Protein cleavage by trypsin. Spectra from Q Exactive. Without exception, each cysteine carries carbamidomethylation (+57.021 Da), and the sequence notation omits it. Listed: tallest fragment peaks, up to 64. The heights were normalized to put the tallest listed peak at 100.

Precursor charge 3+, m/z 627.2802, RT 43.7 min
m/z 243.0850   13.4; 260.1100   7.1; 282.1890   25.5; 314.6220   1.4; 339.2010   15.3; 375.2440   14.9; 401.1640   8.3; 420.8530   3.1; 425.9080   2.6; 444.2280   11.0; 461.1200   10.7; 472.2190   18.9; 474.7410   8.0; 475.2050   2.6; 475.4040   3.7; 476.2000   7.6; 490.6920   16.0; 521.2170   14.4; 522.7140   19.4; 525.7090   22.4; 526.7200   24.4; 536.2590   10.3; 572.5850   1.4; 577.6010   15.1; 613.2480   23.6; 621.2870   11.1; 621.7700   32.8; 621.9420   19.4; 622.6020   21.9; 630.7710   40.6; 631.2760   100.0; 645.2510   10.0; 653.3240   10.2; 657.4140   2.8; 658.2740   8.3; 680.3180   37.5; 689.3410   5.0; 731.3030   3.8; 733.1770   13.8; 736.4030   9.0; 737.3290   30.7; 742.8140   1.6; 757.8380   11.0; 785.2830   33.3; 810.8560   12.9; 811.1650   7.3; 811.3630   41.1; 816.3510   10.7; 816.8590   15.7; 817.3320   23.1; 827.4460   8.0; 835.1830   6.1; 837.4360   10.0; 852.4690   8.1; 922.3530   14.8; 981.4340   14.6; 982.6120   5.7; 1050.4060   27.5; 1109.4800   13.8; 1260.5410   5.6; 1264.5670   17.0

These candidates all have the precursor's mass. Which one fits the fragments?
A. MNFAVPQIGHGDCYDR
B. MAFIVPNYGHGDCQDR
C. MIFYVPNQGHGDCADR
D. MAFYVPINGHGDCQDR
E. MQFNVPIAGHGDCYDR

The answer is E.

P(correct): 0.99
Annotation: {"260.11": "b2", "339.20": "int. PIAG", "521.22": "b4", "525.71": "y9^2+", "613.25": "y4", "621.29": "p-H2O^3+", "621.77": "y11-H2O^2+", "630.77": "y11^2+", "680.32": "y12^2+", "737.33": "y13^2+", "785.28": "y6", "810.86": "y14^2+", "922.35": "y7", "1050.41": "y9", "1260.54": "y11"}